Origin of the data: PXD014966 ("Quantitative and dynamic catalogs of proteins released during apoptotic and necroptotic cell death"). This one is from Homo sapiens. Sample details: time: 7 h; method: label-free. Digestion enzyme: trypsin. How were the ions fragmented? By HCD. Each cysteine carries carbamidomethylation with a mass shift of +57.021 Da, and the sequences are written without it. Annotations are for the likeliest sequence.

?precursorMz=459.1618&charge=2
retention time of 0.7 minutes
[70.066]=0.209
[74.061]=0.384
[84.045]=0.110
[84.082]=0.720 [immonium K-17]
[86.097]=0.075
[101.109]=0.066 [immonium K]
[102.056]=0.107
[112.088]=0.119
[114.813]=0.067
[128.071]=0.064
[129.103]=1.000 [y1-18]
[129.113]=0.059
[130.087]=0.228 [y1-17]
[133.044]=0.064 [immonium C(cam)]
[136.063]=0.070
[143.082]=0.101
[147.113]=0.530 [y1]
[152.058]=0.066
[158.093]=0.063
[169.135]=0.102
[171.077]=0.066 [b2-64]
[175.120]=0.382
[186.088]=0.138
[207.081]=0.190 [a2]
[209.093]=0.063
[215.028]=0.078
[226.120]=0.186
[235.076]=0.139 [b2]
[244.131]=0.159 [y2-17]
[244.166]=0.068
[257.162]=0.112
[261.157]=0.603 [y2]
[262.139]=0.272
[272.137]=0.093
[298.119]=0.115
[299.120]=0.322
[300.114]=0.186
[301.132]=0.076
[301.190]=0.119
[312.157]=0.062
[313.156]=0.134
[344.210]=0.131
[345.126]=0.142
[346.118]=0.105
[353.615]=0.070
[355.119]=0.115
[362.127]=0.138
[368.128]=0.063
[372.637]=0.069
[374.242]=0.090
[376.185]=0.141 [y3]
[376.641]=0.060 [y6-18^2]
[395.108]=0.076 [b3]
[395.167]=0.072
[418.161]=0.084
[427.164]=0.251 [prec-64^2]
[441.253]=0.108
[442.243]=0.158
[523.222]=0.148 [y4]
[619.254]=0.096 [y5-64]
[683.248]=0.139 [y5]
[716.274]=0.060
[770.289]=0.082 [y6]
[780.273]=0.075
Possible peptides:
  M[Oxidation]SCM[Oxidation]DNK, secure
Molecular formula: C32H56N10O15S3; Mass error: +0.2 ppm; Matched intensity: 46%; Cleavages seen: 6 of 6; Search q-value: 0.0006; Protein match: Filamin-A (FLNA, P21333); Measured neutral mass: 916.309 Da; Residues the ladder does not order: none